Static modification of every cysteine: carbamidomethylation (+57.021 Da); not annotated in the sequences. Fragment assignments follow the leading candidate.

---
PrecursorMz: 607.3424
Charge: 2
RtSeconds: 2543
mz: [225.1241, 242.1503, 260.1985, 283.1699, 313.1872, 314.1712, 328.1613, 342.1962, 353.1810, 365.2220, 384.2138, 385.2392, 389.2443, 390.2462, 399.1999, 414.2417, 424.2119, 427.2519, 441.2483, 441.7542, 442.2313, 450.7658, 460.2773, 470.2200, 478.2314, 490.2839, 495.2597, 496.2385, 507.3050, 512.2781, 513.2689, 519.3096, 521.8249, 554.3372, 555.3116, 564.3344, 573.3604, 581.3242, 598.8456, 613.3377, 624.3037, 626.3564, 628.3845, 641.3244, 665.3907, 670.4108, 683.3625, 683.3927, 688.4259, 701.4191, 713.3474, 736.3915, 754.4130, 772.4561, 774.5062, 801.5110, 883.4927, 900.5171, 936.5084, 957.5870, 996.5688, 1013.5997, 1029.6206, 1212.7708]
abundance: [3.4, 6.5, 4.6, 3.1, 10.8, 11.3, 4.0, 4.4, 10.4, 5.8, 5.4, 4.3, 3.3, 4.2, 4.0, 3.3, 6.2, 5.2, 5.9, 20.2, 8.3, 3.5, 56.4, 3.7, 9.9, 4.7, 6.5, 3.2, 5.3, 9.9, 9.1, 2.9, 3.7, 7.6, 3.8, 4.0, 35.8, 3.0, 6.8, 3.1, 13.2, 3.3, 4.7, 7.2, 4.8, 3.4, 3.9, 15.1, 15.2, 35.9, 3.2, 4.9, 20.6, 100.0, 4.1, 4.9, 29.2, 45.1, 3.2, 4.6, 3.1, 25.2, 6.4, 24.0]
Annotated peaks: 260.20: y2 +LK | 389.24: y3 +E | 460.28: y4 +A | 573.36: y5 +I | 701.42: y6 +Q | 772.46: y7 +A | 900.52: y8 +Q | 450.77: y8++ | 1013.60: y9 +L | 507.31: y9++ | 314.17: b3 +AEL | 442.23: b4 +Q | 513.27: b5 +A | 641.32: b6 +Q | 754.41: b7 +I | 883.49: y8-NH3 | 441.75: y8-H2O++ | 996.57: y9-NH3 | 495.26: b5-H2O | 496.24: b5-NH3 | 624.30: b6-NH3 | 736.39: b7-H2O | 242.15: internal LQ | 313.19: internal LQA | 328.16: internal QAQ | 441.25: internal LQAQ
ID: AELQAQIAELK
Match confidence: 99%
Close rivals: n/a
Modified residues: none | Molecular formula: C53H92N14O18 | Monoisotopic mass: 1212.6714 Da | Mass error: -1.0 ppm | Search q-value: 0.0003 | Precursor neutral mass: 1212.670 Da | Specificity: one end was not made by the enzyme | Residues whose order the peaks leave open: A1-E2, L10-K11

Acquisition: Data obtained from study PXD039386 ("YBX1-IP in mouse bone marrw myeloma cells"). The sample under study is from Mus musculus. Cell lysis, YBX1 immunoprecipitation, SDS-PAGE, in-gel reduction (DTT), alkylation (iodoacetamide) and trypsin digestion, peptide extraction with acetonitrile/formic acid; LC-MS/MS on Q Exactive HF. Recorded for this sample: material: bone marrow myeloma cells; treatment: immunoprecipitation with anti-YBX1 antibody; extract: YBX1 immunoprecipitate, in-gel trypsin digest. For digestion, trypsin was used. For these measurements the instrument was Q Exactive HF and fragmentation was done by CID.